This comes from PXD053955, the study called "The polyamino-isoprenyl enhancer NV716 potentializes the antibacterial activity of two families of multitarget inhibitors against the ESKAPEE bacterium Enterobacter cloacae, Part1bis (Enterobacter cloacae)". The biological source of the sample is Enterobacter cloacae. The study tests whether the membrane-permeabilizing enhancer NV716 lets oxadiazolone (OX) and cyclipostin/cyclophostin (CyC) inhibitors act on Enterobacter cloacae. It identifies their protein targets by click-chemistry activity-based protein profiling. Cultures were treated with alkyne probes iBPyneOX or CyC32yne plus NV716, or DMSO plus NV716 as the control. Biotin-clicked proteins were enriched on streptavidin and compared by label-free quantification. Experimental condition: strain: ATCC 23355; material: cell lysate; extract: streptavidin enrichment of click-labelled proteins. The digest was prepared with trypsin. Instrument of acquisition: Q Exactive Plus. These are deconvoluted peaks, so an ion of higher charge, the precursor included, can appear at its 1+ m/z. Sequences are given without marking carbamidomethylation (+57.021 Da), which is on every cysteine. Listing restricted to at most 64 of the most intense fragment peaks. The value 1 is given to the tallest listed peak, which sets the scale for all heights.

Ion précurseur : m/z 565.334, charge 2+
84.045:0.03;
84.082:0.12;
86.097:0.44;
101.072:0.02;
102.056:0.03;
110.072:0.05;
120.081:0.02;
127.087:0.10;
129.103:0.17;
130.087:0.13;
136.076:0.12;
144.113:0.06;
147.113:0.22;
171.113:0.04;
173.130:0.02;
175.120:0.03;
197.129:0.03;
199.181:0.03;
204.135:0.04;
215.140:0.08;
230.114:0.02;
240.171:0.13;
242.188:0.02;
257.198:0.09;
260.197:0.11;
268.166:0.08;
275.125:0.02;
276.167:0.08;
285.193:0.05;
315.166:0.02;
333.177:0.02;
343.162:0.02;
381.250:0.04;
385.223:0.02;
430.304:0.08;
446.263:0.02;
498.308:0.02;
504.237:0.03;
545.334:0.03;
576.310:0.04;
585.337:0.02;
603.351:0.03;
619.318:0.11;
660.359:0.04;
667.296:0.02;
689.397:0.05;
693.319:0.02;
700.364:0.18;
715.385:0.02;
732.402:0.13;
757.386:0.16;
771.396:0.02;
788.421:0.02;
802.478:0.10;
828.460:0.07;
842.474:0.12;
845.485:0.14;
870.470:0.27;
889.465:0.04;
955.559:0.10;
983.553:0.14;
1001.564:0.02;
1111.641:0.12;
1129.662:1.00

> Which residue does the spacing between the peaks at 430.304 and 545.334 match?
For a gap of 115.030, the match is asparagine (N) with deamidation, with residue mass 115.027.

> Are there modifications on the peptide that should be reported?
Yes, the peptide bears deamidation on N6.

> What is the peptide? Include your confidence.
RVEISN(+0.98)GLLK
Assignment confidence: secure, 99%
Lower-ranked matches: none

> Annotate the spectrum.
imm E-H2O = 84.045, imm K-NH3 = 84.082, imm L/I = 86.097, imm E = 102.056, y1-H2O = 129.103, y1-NH3 = 130.087, y1 = 147.113, y2-H2O = 242.188, y2 = 260.197, b3 = 385.223, y4 = 430.304, b4 = 498.308, y5 = 545.334, b5 = 585.337, b6 = 700.364, b7 = 757.386, a8 = 842.474, b8 = 870.470, a9 = 955.559, b9 = 983.553, precursor = 1129.662

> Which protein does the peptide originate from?
Beta-galactosidase (lacZ, Q47077), residues 336 to 345 (other genes whose proteins hold it: 2).

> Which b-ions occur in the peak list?
b3, b4, b5, b6, b7, b8 and b9.

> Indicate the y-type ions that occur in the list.
y1, y2, y4 and y5.